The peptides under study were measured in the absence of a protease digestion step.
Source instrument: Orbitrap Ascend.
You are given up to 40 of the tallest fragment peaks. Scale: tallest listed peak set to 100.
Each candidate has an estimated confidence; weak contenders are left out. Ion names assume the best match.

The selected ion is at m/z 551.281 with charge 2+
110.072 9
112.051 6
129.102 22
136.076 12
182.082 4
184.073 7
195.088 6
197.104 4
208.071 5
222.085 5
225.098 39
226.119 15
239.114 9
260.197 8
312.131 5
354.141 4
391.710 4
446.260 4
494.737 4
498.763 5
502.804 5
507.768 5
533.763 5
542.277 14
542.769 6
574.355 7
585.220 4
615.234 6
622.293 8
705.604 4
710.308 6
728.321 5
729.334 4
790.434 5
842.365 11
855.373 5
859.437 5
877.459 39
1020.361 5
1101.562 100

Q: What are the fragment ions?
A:
110.072  imm H
197.104  a(2)
225.098  b(2)
260.197  y(2)
312.131  b(3)
498.763  y(9)-H2O++
507.768  y(9)++
542.277  prec-H2O++
542.769  prec-NH3++
574.355  y(5)
615.234  b(6)
710.308  b(7)-H2O
728.321  b(7)
790.434  y(7)
842.365  b(8)
877.459  y(8)
1101.562  prec

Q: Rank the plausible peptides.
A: SHSTDSLNKI (firm)

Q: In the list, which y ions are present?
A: y2, y5, y7, y8 and y9.